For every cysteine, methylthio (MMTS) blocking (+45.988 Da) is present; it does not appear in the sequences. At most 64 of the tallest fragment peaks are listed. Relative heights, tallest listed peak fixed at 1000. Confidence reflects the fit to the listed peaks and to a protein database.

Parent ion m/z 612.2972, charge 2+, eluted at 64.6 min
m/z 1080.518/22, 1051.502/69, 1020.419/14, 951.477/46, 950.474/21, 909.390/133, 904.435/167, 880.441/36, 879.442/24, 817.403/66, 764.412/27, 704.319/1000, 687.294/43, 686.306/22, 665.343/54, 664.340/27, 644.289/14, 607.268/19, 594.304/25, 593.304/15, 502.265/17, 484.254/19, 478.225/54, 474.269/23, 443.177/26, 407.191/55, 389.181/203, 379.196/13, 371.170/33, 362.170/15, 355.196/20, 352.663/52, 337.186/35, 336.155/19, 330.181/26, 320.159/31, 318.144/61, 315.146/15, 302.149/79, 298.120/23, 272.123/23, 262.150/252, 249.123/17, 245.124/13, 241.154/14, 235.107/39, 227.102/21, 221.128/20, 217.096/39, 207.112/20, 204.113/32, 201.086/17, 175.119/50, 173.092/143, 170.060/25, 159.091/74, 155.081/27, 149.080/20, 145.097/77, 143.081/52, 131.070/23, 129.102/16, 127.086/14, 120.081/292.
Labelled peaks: 175.119 (y1); 262.150 (y2); 478.225 (y4); 607.268 (y5); 704.319 (y6); 352.663 (y6²⁺); 817.403 (y7); 904.435 (y8); 1051.502 (y9); 173.092 (b2); 320.159 (b3); 407.191 (b4); 245.124 (y2-NH3); 686.306 (y6-H2O); 687.294 (y6-NH3); 155.081 (b2-H2O); 302.149 (b3-H2O); 389.181 (b4-H2O); 502.265 (b5-H2O); 145.097 (a2); 379.196 (a4); 207.112 (internal FS-CO); 217.096 (internal FS-H2O); 221.128 (internal TF-CO); 227.102 (internal PE); 235.107 (internal FS); 249.123 (internal TF); 318.144 (internal TFS-H2O); 336.155 (internal TFS); 443.177 (internal PETD); 120.081 (immonium F)
Peptide: ATFSIPETDSR
Estimated confidence: confident
Formula: C52H82N14O20
Calculated monoisotopic mass: 1222.5830 Da
Matched intensity: 75%
Bond coverage: 8 of 10
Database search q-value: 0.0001
Observed mass: 1222.580 Da

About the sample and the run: organism=Marchantia polymorpha. Protease used: trypsin. Spectra were recorded on Orbitrap Exploris 480 using HCD fragmentation.